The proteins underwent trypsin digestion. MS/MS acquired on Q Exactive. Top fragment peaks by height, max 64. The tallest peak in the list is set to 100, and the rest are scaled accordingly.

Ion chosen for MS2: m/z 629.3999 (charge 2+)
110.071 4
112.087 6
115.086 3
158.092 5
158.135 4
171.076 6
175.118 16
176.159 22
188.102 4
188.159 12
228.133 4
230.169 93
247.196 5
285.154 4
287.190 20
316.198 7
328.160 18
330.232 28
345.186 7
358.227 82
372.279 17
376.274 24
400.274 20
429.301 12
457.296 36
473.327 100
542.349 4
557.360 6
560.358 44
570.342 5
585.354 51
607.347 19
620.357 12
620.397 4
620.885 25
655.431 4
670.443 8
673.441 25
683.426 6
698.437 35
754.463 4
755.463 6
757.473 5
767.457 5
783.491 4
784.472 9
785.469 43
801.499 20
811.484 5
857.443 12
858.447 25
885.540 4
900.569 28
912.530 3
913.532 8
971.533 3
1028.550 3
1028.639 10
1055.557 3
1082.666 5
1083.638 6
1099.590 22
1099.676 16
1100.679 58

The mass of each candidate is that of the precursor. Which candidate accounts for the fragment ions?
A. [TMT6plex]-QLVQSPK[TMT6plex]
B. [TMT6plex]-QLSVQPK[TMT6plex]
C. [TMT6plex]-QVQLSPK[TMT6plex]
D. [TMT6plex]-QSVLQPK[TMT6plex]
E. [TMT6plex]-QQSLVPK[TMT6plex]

C ([TMT6plex]-QVQLSPK[TMT6plex]). How many b and y ions match? 7 for A, 5 for B, 11 for C, 5 for D and 5 for E.

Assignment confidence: very strong
Fragment ions: 376.27 is y1; 473.33 is y2; 560.36 is y3; 673.44 is y4; 801.50 is y5; 900.57 is y6; 358.23 is b1; 457.30 is b2; 585.35 is b3; 698.44 is b4; 785.47 is b5; 542.35 is y3-H2O; 655.43 is y4-H2O; 783.49 is y5-H2O; 784.47 is y5-NH3; 767.46 is b5-H2O; 330.23 is a1; 429.30 is a2; 557.36 is a3; 670.44 is a4; 757.47 is a5; 620.40 is precursor-H2O²⁺; 620.89 is precursor-NH3²⁺; 228.13 is VQ internal; 230.17 is intact tag